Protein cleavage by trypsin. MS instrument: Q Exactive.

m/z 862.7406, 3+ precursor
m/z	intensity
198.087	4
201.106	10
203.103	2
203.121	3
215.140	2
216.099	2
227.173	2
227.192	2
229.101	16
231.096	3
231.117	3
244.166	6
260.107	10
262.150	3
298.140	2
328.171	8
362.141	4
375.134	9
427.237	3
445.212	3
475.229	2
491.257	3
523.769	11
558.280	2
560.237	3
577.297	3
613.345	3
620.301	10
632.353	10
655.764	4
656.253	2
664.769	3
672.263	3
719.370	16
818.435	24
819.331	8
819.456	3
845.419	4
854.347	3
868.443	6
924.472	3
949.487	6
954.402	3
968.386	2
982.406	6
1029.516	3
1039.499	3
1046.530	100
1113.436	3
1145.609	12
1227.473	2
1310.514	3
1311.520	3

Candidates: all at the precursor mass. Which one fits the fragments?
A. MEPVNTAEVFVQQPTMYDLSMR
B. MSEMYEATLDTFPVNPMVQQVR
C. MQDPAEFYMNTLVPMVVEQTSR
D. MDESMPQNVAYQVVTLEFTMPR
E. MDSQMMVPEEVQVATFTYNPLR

The answer is MQDPAEFYMNTLVPMVVEQTSR, option C. Per candidate, the matched b and y ions number 0 for A, 0 for B, 16 for C, 0 for D and 0 for E.

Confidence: confident
Peak annotations: 262.150 (y2 +SR); 491.257 (y4 +QT); 620.301 (y5 +E); 719.370 (y6 +V); 818.435 (y7 +V); 949.487 (y8 +M); 1046.530 (y9 +P); 523.769 (y9(2+)); 1145.609 (y10 +V); 260.107 (b2 +MQ); 375.134 (b3 +D); 672.263 (b6 +PAE); 819.331 (b7 +F); 982.406 (b8 +Y); 1113.436 (b9 +M); 1227.473 (b10 +N); 1029.516 (y9-17); 1310.514 (b11-18); 1311.520 (b11-17); 954.402 (a8); 198.087 (NT-18 internal); 201.106 (PM-28 internal); 203.121 (MV-28 internal); 215.140 (TL internal); 216.099 (NT internal); 229.101 (PM internal); 231.117 (MV internal); 298.140 (PAE internal); 328.171 (VPM internal); 427.237 (VPMV internal); 445.212 (PAEF internal)